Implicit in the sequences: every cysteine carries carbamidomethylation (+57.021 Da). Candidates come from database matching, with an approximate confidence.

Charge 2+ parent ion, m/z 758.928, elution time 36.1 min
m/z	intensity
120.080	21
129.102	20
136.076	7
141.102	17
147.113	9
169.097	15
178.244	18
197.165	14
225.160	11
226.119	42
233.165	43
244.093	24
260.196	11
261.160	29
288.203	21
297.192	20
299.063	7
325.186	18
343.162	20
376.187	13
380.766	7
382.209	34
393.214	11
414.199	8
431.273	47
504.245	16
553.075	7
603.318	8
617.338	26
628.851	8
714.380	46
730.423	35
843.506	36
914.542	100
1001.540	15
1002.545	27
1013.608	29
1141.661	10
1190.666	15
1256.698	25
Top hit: FIDQVAIIADQRK
P(correct): 0.99
Modifications: none; Molecular formula: C68H113N19O20; Calculated mass: 1515.8409 Da; Share of listed intensity explained: 59%; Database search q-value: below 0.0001; Observed mass: 1515.841 Da; Residues whose order the peaks leave open: F1-I2, A9-D10, Q11-R12
Fragment matches: [(914.542, "y8"), (431.273, "y3"), (233.165, "a2"), (843.506, "y7"), (730.423, "y6"), (1013.608, "y9"), (261.160, "b2"), (617.338, "y5"), (1256.698, "y11"), (244.093, "int DQ"), (120.080, "Imm-F"), (343.162, "int DQV"), (129.102, "y1-H2O"), (504.245, "b4"), (376.187, "b3"), (1141.661, "y10"), (147.113, "y1"), (603.318, "b5"), (628.851, "y11(2+)"), (414.199, "int DQVA")]

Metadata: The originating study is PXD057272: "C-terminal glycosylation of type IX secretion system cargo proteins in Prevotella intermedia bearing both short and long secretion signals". The sample was sourced from Prevotella intermedia ATCC 25611 = DSM 20706. The peptides come from proteins digested with trypsin. Tandem mass spectra were obtained on Orbitrap Fusion Lumos.